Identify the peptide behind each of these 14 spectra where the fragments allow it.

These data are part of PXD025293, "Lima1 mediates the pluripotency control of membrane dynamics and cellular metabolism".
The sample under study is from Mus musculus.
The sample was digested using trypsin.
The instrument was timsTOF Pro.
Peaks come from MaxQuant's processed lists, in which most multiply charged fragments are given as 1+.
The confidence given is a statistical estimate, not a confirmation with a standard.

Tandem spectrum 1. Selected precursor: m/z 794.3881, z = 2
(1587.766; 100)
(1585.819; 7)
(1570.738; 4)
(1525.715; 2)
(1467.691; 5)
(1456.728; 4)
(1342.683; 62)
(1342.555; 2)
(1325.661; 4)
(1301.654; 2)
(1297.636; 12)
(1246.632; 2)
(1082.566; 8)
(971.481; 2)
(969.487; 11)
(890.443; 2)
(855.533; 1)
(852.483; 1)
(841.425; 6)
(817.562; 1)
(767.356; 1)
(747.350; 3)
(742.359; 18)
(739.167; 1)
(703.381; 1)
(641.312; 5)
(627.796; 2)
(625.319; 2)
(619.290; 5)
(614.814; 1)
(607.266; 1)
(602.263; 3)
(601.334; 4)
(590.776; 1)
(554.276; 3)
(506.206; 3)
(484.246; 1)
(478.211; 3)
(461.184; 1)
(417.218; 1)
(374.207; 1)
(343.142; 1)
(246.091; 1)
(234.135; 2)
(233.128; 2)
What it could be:
* MNPYIQVTSHQNR: 0.99
PTMs: none | Backbone bonds with an ion: 10 of 12 | From protein: Ubiquitin-like modifier-activating enzyme 1 (Uba1, Q02053) | Neutral mass: 1586.762 Da
Peaks accounted for: y3 417.218, y4 554.276, y5 641.312, y6 742.359, y7 841.425, y8 969.487, y9 1082.566, y11 1342.683, y12 1456.728, b2 246.091, b3 343.142, b4 506.206, b5 619.290, b6 747.350, y10-NH3++ 614.814, y11-NH3 1325.661, b5-NH3 602.263, a4 478.211, precursor 1587.766, internal PYI 374.207, internal PYIQV 601.334

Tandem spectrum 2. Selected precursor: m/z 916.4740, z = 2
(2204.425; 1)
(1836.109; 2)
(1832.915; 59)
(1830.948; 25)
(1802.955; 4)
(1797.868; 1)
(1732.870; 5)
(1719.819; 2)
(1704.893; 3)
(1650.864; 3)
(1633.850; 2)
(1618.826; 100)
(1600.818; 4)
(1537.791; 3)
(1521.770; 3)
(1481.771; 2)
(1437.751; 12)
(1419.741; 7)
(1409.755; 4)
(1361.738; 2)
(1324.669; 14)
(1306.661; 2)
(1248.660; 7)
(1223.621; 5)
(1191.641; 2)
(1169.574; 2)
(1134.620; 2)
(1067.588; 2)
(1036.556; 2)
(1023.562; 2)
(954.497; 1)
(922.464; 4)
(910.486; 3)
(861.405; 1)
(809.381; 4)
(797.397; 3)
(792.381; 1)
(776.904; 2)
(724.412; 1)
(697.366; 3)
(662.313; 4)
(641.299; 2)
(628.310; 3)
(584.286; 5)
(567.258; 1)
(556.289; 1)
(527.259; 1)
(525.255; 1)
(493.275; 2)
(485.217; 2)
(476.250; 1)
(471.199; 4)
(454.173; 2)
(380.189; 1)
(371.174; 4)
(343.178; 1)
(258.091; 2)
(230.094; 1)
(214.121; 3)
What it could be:
* VNPC(+57.02)IGGVILFHETLY: 0.99
PTMs: carbamidomethylation on C4 | Backbone bonds with an ion: 14 of 15 | Neutral mass: 1830.933 Da
Peaks accounted for: y4 525.255, y5 662.313, y6 809.381, y7 922.464, y9 1134.620, y10 1191.641, y11 1248.660, y12 1361.738, y13 1521.770, y14 1618.826, y15 1732.870, b2 214.121, b4 471.199, b5 584.286, b6 641.299, b8 797.397, b9 910.486, b10 1023.562, b14 1537.791, b15 1650.864, y14-H2O 1600.818, b4-NH3 454.173, b5-NH3 567.258, b15-NH3 1633.850, a5 556.289, internal PC(+57.02)-CO 230.094, internal PC(+57.02) 258.091, internal PC(+57.02)I 371.174, internal NPC(+57.02)I 485.217, internal LFHE 527.259

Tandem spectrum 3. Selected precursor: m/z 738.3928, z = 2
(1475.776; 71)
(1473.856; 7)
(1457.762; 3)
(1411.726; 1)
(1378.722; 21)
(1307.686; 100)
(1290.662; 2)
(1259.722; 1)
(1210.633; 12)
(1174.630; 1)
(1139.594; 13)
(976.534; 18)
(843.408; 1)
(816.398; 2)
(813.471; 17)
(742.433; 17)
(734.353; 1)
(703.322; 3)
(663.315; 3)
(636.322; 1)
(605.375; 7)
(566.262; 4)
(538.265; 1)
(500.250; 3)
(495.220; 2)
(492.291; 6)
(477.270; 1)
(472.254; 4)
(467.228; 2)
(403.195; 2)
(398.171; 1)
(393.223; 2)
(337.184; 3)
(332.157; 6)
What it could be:
* PAPAYYAHLVAFR: 0.99
PTMs: none | Backbone bonds with an ion: 10 of 12 | Neutral mass: 1474.771 Da
Peaks accounted for: y3 393.223, y4 492.291, y5 605.375, y6 742.433, y7 813.471, y8 976.534, y9 1139.594, y10 1210.633, y11 1307.686, y12 1378.722, b4 337.184, b5 500.250, b6 663.315, b7 734.353, y11-NH3 1290.662, a5 472.254, precursor 1475.776, internal PAY 332.157, internal AYY 398.171, internal APAY 403.195, internal PAYY 495.220, internal PAYYA 566.262, internal PAYYAH 703.322

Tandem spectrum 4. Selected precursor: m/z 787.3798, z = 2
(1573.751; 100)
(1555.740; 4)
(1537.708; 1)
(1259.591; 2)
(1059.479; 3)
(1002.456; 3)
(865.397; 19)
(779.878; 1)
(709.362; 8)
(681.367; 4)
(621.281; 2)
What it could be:
* GGSLSLGHPFGATGC(+57.02)R: 0.90
PTMs: carbamidomethylation on C15 | Backbone bonds with an ion: 5 of 15 | From protein: Trifunctional enzyme subunit beta, mitochondrial (Hadhb, Q99JY0) | Neutral mass: 1572.745 Da
Peaks accounted for: y6 621.281, y8 865.397, y9 1002.456, y10 1059.479, y12 1259.591, b8 709.362, a8 681.367, precursor 1573.751

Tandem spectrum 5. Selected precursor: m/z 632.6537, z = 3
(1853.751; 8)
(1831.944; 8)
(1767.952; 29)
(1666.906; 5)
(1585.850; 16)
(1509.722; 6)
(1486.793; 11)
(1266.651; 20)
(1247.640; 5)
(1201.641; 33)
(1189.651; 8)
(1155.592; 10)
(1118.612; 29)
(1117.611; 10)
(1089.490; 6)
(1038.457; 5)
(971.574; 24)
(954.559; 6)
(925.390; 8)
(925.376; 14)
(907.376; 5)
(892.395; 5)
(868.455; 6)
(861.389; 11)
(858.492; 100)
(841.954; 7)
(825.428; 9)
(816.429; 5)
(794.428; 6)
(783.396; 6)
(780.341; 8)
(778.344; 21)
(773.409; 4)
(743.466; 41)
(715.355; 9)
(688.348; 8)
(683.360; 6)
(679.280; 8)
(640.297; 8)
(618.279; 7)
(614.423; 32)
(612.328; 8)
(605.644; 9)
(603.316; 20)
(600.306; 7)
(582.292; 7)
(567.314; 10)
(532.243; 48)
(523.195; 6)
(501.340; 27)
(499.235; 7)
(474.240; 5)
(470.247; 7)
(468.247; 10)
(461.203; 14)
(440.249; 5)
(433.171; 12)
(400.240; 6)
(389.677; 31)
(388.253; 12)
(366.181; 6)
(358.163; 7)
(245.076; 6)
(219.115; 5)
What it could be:
* M(+15.99)VVDAVM(+31.99)MLDELLQLK: 0.30
* MVVDAVM(+31.99)M(+15.99)LDELLQLK: 0.30
* M(+15.99)VVDAVMM(+31.99)LDELLQLK: 0.30
From protein: T-complex protein 1 subunit eta (Cct7, P80313) | Neutral mass: 1894.939 Da
Peaks accounted for under the best match: y3 388.253, y4 501.340, y5 614.423, y6 743.466, y7 858.492, y8 971.574, y14++ 825.428, b4 461.203, b5 532.243, b8 925.376, b9 1038.457, y8-NH3 954.559, y10-H2O 1247.640, y14-H2O++ 816.429, b5-CH4SO 468.247, b6-CH4SO 567.314, b8-CH4SO 861.389, b8-H2O 907.376, b10-CH4SO 1089.490, a2 219.115, internal DE 245.076, internal LDE 358.163

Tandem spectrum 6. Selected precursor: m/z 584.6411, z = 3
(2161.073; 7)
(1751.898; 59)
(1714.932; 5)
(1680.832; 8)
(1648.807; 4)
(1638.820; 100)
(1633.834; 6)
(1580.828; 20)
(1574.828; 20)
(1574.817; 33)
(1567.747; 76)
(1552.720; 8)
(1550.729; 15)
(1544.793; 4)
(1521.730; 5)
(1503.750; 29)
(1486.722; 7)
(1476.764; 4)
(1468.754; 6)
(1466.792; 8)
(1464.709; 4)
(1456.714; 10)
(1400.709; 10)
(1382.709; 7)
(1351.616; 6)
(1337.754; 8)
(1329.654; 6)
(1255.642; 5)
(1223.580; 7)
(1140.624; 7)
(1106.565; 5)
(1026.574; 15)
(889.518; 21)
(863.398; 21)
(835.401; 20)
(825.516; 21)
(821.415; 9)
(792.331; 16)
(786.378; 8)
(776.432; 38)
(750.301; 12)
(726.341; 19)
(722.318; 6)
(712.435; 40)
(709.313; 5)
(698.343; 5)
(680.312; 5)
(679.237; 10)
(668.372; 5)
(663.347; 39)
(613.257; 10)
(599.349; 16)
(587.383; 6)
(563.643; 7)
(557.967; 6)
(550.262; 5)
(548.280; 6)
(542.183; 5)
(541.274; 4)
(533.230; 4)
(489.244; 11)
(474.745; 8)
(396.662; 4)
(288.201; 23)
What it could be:
* IVT(-18.01)GGSDNHLILM(+15.99)DLR: 0.70
* IVTGGS(-18.01)DNHLILM(+15.99)DLR: 0.15
From protein: Serine hydroxymethyltransferase, cytosolic (Shmt1, P50431) | Neutral mass: 1750.901 Da
Peaks accounted for under the best match: y2 288.201, y4 550.262, y5 663.347, y6 776.432, y7 889.518, y8 1026.574, y9 1140.624, y10 1255.642, y13 1456.714, y15 1638.820, b8 726.341, b9 863.398, b14 1464.709, y5-CH4SO 599.349, y6-CH4SO 712.435, y7-CH4SO 825.516, y14-H2O 1521.730, y15-CH4SO 1574.828, b8-NH3 709.313, b14-CH4SO 1400.709, a8 698.343, a9 835.401, precursor 1751.898

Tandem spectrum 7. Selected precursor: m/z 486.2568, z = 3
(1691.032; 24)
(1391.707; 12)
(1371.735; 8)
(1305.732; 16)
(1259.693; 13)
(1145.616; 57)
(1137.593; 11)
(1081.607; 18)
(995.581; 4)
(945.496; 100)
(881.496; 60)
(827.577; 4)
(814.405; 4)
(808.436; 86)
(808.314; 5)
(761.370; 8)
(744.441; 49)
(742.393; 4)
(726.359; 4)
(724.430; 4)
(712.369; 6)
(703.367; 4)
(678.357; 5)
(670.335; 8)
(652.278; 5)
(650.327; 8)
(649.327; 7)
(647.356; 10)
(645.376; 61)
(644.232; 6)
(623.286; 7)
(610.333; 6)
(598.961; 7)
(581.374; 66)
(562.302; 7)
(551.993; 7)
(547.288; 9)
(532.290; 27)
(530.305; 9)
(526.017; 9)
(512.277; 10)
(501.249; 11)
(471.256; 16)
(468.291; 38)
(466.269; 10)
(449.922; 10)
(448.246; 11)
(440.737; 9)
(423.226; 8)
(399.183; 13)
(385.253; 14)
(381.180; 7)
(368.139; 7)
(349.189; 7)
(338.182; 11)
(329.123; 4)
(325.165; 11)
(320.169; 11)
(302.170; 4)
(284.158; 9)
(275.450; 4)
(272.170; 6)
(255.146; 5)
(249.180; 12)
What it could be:
* DT(-18.01)LSIHYLM(+15.99)LPR: 0.55
* D(-18.01)TLSIHYLM(+15.99)LPR: 0.25
From protein: Isoleucine--tRNA ligase, cytoplasmic (Iars1, Q8BU30) | Neutral mass: 1455.749 Da
Peaks accounted for under the best match: y2 272.170, y3 385.253, y4 532.290, y5 645.376, y6 808.436, y7 945.496, y9 1145.616, b4 399.183, b5 512.277, b6 649.327, b6++ 325.165, y2-NH3 255.146, y4-CH4SO 468.291, y5-CH4SO 581.374, y6-CH4SO 744.441, y7-CH4SO 881.496, y9-CH4SO 1081.607, b4-H2O 381.180, a3 284.158, internal SIH-H2O 320.169, internal SIH 338.182

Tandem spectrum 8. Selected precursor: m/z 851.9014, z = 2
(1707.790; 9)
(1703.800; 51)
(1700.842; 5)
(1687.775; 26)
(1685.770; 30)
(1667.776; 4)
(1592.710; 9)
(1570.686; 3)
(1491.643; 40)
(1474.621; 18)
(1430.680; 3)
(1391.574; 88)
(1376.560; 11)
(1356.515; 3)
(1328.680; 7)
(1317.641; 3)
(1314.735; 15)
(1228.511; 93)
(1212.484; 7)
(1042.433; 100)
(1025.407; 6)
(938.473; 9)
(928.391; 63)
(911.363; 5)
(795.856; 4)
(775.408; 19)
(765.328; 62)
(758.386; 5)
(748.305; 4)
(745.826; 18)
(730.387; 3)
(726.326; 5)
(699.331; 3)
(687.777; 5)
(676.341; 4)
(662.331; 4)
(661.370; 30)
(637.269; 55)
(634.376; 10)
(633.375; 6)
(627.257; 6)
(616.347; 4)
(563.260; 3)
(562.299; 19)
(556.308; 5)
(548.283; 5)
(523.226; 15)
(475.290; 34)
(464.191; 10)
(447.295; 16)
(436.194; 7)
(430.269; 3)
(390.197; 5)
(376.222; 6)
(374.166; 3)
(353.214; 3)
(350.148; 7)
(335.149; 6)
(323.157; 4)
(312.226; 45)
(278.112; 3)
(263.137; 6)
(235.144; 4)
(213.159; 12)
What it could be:
* IVVYWNYQNSTC(+57.02)R: 0.99
PTMs: carbamidomethylation on C12 | Backbone bonds with an ion: 10 of 12 | From protein: Protease 1 (P15636) | Neutral mass: 1701.788 Da
Peaks accounted for: y2 335.149, y3 436.194, y4 523.226, y5 637.269, y6 765.328, y7 928.391, y8 1042.433, y9 1228.511, y10 1391.574, y11++ 745.826, b2 213.159, b3 312.226, b4 475.290, b5 661.370, b6 775.408, b7 938.473, y6-NH3 748.305, y6-H2O++ 374.166, y7-NH3 911.363, y8-NH3 1025.407, y10-NH3++ 687.777, b6-NH3 758.386, a4 447.295, a5 633.375, internal VY-CO 235.144, internal VY 263.137, internal NY 278.112, internal YW 350.148, internal YWN 464.191, internal VVYW 548.283, internal VYWN 563.260, internal YWNY 627.257

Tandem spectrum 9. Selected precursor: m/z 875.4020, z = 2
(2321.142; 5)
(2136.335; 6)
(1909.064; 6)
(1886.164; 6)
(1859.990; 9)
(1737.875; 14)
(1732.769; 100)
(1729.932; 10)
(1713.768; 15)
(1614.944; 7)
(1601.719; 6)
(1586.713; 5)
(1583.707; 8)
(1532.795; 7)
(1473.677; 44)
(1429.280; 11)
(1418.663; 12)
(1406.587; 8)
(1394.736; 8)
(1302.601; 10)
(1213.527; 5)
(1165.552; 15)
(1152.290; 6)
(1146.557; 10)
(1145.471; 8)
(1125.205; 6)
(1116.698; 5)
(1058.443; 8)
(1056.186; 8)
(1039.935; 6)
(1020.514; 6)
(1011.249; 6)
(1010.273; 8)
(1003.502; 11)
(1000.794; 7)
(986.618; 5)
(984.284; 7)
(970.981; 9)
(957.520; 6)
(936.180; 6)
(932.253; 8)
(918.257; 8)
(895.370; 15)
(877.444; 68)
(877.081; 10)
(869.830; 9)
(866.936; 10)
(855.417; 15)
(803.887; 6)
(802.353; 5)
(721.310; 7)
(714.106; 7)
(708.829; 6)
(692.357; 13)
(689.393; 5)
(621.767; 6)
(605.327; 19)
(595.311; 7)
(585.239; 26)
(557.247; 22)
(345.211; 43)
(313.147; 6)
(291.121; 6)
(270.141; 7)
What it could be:
* FEGNHYFYSPYPTK: 0.99
PTMs: none | Backbone bonds with an ion: 10 of 13 | From protein: Dolichyl-diphosphooligosaccharide--protein glycosyltransferase subunit 1 (Rpn1, Q91YQ5) | Neutral mass: 1748.789 Da
Peaks accounted for: y3 345.211, y5 605.327, y6 692.357, y7 855.417, y9 1165.552, y10 1302.601, y11++ 708.829, y12 1473.677, b5 585.239, b7 895.370, b8 1058.443, b9 1145.471, b10++ 621.767, b13++ 802.353, a5 557.247

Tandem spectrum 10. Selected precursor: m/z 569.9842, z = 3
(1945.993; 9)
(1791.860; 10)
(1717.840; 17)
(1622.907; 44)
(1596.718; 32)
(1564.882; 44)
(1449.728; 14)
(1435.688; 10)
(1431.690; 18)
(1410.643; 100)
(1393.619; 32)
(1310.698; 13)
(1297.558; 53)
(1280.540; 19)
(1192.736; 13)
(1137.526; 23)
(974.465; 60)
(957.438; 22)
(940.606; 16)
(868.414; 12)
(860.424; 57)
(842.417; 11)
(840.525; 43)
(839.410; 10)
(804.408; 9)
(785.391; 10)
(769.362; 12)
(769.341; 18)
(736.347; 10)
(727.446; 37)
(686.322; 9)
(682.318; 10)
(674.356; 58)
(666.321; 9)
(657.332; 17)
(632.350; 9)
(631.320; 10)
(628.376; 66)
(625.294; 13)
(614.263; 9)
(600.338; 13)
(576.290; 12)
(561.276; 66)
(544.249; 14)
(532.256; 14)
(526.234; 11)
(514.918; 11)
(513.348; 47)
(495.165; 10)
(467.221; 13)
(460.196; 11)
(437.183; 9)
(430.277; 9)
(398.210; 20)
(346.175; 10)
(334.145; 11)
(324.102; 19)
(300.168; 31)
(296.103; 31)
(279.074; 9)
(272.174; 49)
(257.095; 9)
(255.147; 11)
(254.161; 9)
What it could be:
* SGGTDTHLVLVDLRPK: 0.90
PTMs: none | Backbone bonds with an ion: 5 of 15 | From protein: Serine hydroxymethyltransferase, mitochondrial (Shmt2, Q9CZN7) | Neutral mass: 1706.931 Da
Peaks accounted for: y4 513.348, y5 628.376, y6 727.446, y7 840.525, b8 769.341, b9 868.414

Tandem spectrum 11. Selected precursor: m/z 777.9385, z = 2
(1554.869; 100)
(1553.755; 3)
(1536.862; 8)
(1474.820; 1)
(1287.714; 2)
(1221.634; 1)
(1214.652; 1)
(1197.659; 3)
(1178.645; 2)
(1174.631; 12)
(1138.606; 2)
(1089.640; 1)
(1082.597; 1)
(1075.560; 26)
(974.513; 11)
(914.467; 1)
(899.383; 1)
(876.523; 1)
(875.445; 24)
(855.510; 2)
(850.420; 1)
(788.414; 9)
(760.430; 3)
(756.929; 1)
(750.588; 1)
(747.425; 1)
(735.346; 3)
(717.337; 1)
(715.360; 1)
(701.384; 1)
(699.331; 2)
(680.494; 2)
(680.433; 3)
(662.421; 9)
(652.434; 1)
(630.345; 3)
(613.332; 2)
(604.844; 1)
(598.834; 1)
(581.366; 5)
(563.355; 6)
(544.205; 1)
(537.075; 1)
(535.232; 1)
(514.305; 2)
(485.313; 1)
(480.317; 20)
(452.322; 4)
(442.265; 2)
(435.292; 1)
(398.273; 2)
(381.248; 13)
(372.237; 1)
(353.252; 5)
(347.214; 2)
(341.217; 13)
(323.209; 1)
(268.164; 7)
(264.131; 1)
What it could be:
* AVPLVTLDTPMNRK: 0.20
* AVLPVTLDTPMNRK: 0.10
Neutral mass: 1553.862 Da
Peaks accounted for under the best match: y8 974.513, y9 1075.560, y10 1174.631, y11 1287.714, b3 268.164, b4 381.248, b5 480.317, b6 581.366, b11 1138.606, b6-H2O 563.355, a4 353.252, a5 452.322, precursor 1554.869

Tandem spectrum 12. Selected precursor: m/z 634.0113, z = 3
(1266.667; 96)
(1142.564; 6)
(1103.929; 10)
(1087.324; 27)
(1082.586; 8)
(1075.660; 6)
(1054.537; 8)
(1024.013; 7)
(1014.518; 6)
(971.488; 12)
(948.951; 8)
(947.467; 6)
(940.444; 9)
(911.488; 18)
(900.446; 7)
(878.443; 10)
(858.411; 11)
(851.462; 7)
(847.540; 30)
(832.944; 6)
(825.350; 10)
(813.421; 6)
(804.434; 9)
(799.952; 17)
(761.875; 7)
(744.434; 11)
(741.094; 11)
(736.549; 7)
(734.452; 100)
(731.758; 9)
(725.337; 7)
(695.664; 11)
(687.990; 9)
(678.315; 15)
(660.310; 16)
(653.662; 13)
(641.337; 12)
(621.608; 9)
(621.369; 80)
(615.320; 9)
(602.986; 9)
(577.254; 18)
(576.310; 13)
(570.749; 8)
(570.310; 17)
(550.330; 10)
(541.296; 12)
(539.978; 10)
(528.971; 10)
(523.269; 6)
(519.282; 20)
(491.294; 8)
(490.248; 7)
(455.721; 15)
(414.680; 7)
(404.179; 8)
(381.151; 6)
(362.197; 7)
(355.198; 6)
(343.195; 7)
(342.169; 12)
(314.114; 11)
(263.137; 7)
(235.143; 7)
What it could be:
* GHPDVATM(+15.99)LNILALVYR via the M+1 peak: 0.90
PTMs: oxidation on M8 | Backbone bonds with an ion: 7 of 16 | From protein: Kinesin light chain 4 (Klc4, Q9DBS5) | Neutral mass: 1899.012 Da (M+1 peak)
Peaks accounted for: y4 550.330, y5 621.369, y6 734.452, y7 847.540, y14++ 804.434, b7 678.315, b8 825.350, b7-H2O 660.310

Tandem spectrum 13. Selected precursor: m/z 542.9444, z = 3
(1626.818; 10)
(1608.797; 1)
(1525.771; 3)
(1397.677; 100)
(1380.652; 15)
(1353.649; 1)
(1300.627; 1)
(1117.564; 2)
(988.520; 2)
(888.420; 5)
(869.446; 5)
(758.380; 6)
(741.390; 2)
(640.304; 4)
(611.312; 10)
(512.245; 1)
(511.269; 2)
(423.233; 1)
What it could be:
* TKPREEQFTSTFR: 0.75
Neutral mass: 1625.811 Da
Peaks accounted for: y3 423.233, y5 611.312, y6 758.380, y10 1300.627, y11 1397.677, y12 1525.771, b6 741.390, b7 869.446, b9 1117.564, y11-NH3 1380.652, precursor 1626.818, internal PREE 512.245, internal PREEQ 640.304

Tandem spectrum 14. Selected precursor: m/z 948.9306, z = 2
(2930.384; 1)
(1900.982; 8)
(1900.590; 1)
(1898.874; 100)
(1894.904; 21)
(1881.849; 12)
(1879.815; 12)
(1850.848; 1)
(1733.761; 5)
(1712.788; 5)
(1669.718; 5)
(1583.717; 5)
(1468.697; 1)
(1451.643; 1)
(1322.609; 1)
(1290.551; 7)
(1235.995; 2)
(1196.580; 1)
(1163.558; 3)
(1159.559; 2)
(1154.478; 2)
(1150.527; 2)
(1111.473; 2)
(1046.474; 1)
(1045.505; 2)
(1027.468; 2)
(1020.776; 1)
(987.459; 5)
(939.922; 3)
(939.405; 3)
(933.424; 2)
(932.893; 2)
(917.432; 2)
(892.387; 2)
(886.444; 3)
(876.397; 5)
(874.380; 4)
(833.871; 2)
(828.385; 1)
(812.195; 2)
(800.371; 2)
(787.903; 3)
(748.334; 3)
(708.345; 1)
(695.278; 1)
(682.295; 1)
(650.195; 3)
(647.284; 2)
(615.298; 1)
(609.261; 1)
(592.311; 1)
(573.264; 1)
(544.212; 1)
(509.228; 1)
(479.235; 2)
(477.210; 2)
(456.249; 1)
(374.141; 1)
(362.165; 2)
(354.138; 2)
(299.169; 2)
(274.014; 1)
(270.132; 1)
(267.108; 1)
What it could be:
* NLAM(+15.99)EATYINHNFSQQ: 0.90
PTMs: oxidation on M4 | Backbone bonds with an ion: 9 of 15 | From protein: Eukaryotic translation initiation factor 3 subunit D (Eif3d, O70194) | Neutral mass: 1895.847 Da
Peaks accounted for: y3 362.165, y4 509.228, y7 874.380, y8 987.459, y9 1150.527, y11 1322.609, y12 1451.643, y14 1669.718, b3 299.169, b8-H2O 892.387, b15-NH3 1733.761, precursor-H2O++ 939.922